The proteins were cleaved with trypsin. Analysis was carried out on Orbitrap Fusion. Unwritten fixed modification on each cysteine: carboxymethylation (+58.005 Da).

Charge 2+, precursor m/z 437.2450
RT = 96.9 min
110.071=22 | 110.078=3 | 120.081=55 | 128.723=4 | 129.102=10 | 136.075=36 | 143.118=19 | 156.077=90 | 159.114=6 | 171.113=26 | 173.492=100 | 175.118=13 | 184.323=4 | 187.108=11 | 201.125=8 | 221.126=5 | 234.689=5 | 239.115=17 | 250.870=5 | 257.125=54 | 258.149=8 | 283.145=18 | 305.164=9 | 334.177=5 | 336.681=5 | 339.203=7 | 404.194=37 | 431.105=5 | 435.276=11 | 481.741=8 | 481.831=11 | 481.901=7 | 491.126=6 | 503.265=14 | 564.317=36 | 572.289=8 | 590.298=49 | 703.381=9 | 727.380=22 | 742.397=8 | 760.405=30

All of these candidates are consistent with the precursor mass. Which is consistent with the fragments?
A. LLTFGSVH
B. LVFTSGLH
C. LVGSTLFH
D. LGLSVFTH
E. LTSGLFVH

D, peptide LGLSVFTH.

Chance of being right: 99%
Fragment annotation: 110.071 [Imm-H], 120.081 [Imm-F], 143.118 [a2], 156.077 [y1], 159.114 [internal SV-28], 171.113 [b2], 187.108 [internal SV], 201.125 [internal LS], 239.115 [y2-18], 257.125 [y2], 334.177 [internal SVF], 404.194 [y3], 503.265 [y4], 572.289 [y5-18], 590.298 [y5], 703.381 [y6], 742.397 [y7-18], 760.405 [y7]